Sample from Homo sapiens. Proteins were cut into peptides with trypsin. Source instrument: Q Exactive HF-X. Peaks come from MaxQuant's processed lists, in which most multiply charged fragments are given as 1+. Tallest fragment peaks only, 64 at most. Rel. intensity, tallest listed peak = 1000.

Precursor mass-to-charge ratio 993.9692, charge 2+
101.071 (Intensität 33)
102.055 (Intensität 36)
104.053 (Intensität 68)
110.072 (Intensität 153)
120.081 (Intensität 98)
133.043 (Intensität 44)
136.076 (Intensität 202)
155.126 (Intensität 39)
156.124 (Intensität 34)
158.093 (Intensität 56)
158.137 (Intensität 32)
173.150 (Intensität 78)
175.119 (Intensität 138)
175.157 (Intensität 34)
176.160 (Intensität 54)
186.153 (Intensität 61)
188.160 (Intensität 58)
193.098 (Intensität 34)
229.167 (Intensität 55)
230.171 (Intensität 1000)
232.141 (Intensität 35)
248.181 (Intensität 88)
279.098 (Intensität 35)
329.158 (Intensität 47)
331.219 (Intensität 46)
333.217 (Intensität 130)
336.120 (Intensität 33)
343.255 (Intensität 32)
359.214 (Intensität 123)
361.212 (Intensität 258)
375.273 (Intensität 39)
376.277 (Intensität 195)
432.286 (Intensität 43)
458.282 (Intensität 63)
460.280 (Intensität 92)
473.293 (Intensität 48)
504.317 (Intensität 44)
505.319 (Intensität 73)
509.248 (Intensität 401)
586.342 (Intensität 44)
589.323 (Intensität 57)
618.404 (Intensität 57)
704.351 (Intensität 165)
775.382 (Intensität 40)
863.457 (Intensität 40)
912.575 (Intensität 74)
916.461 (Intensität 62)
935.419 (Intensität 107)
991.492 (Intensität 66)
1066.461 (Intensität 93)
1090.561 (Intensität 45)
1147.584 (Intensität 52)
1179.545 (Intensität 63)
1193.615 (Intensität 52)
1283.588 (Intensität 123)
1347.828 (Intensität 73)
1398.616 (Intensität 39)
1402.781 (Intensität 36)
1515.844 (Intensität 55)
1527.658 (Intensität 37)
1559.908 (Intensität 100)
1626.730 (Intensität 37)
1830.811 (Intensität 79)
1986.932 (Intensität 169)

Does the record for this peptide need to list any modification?
Yep: a TMT 6/10/11-plex tag on the N-terminus and carbamidomethylation on C6.

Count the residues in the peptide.
A total of 15 residues.

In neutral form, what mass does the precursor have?
1985.924 Da, calculated as (m/z − 1.00728) × 2.

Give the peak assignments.
175.119 y1, 232.141 y2, 509.248 y4, 1283.588 y11, 1398.616 y12, 1527.658 y13, 1626.730 y14, 361.212 b1, 460.280 b2, 589.323 b3, 704.351 b4, 775.382 b5, 935.419 b6, 1066.461 b7, 1179.545 b8, 158.093 y1-NH3, 329.158 y3-NH3, 333.217 a1, 432.286 a2, 1986.932 precursor, 102.055 imm(E), 104.053 imm(M), 133.043 imm(C(cam)), 136.076 imm(Y), 230.171 whole tag

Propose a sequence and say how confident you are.
(tmt)-MVEDAC(cam)MLLADYNGR - 99%

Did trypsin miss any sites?
The peptide contains none.

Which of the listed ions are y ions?
y1, y2, y4, y11, y12, y13 and y14.

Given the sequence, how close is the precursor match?
The calculated m/z is 993.9679, so the error is +1.3 ppm.

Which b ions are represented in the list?
b1, b2, b3, b4, b5, b6, b7 and b8.